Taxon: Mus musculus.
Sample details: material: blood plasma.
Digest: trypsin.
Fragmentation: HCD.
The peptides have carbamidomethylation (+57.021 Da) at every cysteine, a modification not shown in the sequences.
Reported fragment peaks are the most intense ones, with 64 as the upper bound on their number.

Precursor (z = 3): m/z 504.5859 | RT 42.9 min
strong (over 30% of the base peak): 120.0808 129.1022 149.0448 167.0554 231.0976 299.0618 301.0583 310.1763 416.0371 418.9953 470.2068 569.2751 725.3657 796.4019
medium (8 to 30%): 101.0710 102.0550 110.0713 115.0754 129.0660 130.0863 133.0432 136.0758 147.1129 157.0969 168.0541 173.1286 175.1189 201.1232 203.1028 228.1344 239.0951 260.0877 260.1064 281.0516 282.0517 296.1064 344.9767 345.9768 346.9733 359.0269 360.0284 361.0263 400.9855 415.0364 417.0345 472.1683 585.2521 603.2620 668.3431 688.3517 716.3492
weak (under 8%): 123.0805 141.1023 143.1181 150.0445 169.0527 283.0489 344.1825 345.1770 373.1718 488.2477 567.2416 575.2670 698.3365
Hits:
1. TELSN(+0.98)GLAGVVCYK | fairly confident
Elemental formula: C65H106N16O23S
Monoisotopic mass: 1510.7337 Da
Mass error: +1.4 ppm
Intensity explained: 44%
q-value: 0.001
Species: Mus musculus
Fragment annotation: 147.1129: y1, 310.1763: y2, 470.2068: y3, 569.2751: y4, 668.3431: y5, 725.3657: y6, 796.4019: y7, 231.0976: b2, 344.1825: b3, 603.2620: b6, 716.3492: b7, 129.1022: y1-H2O, 130.0863: y1-NH3, 585.2521: b6-H2O, 698.3365: b7-H2O, 203.1028: a2, 575.2670: a6, 688.3517: a7, 228.1344: internal AGV, 260.0877: internal SN(+0.98)G, 373.1718: internal LSN(+0.98)G, 102.0550: imm E, 133.0432: imm C(cam), 136.0758: imm Y